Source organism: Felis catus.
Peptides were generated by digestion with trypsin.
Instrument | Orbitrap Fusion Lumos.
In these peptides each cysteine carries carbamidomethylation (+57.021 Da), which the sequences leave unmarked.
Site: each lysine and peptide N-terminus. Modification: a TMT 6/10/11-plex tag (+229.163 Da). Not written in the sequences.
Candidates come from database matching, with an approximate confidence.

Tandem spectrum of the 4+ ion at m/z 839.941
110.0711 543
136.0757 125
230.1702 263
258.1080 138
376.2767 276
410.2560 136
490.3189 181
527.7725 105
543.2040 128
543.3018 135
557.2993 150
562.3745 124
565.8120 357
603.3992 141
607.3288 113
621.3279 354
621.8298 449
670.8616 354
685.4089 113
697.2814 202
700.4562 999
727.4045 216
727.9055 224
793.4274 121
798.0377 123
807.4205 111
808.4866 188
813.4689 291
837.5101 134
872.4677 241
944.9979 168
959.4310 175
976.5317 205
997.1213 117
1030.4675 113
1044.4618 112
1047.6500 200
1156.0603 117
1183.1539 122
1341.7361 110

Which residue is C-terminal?
Lysine, i.e. K.

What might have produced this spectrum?
LAAAEQYHQVLCPGPSQDDPLHPLNK [99%]

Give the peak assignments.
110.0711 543 imm H
136.0757 125 imm Y
230.1702 263 tag ion
258.1080 138 internal EQ
376.2767 276 y1
410.2560 136 n/a
490.3189 181 y2
527.7725 105 n/a
543.2040 128 internal PSQDD
543.3018 135 n/a
557.2993 150 b8++
562.3745 124 n/a
565.8120 357 n/a
603.3992 141 y3
607.3288 113 n/a
621.3279 354 b9++
621.8298 449 b9++ isotope
670.8616 354 b10++
685.4089 113 b5
697.2814 202 n/a
700.4562 999 y4
727.4045 216 b11++
727.9055 224 b11++ isotope
793.4274 121 n/a
798.0377 123 n/a
807.4205 111 b12++
808.4866 188 n/a
813.4689 291 b6
837.5101 134 y5
872.4677 241 y14++
944.9979 168 n/a
959.4310 175 n/a
976.5317 205 b7
997.1213 117 n/a
1030.4675 113 n/a
1044.4618 112 n/a
1047.6500 200 y7
1156.0603 117 n/a
1183.1539 122 n/a
1341.7361 110 n/a

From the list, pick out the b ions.
b5, b6, b7, b8, b9, b10, b11 and b12.

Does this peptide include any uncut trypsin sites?
Missed sites: 0.

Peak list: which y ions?
y1, y2, y3, y4, y5, y7 and y14.

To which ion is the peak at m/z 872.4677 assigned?
m/z 872.4677 is assigned as y14++, that is, the last 14 residues (PGPSQDDPLHPLNK), charge 2+.